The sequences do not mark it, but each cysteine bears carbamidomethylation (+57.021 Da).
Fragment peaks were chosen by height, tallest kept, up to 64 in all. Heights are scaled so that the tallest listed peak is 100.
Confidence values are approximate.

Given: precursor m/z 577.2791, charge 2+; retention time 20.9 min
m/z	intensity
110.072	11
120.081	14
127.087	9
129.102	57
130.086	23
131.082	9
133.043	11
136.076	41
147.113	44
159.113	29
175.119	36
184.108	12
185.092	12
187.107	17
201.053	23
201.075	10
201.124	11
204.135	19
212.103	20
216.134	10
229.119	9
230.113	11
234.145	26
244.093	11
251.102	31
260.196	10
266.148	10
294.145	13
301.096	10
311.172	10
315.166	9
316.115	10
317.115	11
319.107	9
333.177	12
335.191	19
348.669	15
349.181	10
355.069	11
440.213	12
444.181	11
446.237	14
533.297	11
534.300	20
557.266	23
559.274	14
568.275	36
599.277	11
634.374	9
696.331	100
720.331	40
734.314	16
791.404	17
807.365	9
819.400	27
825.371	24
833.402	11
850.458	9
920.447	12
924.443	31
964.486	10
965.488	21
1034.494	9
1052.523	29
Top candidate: QTVEPSYSSR [almost certain, 99%]
PTMs: none | Mass error: +2.2 ppm | Share of listed intensity explained: 31% | Backbone bonds with an ion: 6 of 9 | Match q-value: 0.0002 | Source protein: LIM zinc-binding domain-containing protein (GEV33_013666, A0A8J6H763) | Taxon: Tenebrio molitor | Precursor neutral mass: 1152.544 Da | Order taken from the database: Q1-T2, S6-Y7
Identified fragments:
- imm. Y, 136.08
- y1, 175.12
- b2-H2O, 212.10
- b2, 230.11
- b3-H2O, 311.17
- y6++, 348.67
- y3, 349.18
- b4-H2O, 440.21
- precursor-H2O++, 568.28
- y5, 599.28
- y6, 696.33
- y7-H2O, 807.37
- y7, 825.37
- y8, 924.44

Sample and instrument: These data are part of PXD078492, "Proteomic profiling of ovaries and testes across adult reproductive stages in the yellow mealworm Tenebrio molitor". The origin of the sample is Tenebrio molitor. Conditions of this sample: material: ovary; time: 1 days post-eclosion. Digestion enzyme: trypsin. Recorded with HCD fragmentation (instrument: Q Exactive HF).